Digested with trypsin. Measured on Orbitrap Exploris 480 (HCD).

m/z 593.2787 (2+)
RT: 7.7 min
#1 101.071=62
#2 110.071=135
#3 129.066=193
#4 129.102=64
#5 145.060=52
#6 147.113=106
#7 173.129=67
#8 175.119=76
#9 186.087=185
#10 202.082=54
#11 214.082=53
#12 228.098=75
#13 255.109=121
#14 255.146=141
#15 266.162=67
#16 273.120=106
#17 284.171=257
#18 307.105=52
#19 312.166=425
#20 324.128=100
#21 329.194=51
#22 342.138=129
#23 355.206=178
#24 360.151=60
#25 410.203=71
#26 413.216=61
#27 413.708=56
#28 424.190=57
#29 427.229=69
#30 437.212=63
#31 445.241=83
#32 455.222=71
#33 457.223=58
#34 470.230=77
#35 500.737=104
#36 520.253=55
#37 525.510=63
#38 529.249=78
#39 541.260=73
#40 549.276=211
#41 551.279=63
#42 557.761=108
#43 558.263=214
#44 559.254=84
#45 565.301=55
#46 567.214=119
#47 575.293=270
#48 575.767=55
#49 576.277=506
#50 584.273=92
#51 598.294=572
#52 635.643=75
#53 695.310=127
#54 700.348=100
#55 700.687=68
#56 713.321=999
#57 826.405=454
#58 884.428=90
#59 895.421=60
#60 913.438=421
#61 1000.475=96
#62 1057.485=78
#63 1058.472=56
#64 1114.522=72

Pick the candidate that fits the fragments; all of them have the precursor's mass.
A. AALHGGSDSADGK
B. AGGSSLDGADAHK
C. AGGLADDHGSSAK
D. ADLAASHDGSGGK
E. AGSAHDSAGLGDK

Option: B; peptide: AGGSSLDGADAHK. Matched b and y fragment ions: 3 for A, 20 for B, 9 for C, 3 for D and 7 for E.

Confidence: 99%
Peak annotations:
y(7) 713.321
y(6) 598.294
y(8) 826.405
y(9) 913.438
y(2) 284.171
b(2) 129.066
b(3) 186.087
y(3) 355.206
Imm-H 110.071
b(5)-H2O 342.138
y(7)-H2O 695.310
b(4)-H2O 255.109
y(12)++ 557.761
b(4) 273.120
y(1) 147.113
y(10)++ 500.737
internal DAH 324.128
y(10) 1000.475
precursor-H2O++ 584.273
y(11)++ 529.249
y(11) 1057.485
y(4) 470.230
y(12) 1114.522
b(6)-H2O 455.222
y(2)-H2O 266.162
y(1)-H2O 129.102
a(2) 101.071
y(9)-H2O 895.421
b(5) 360.151
y(9)++ 457.223
y(8)++ 413.708
internal GGS 202.082
internal GS 145.060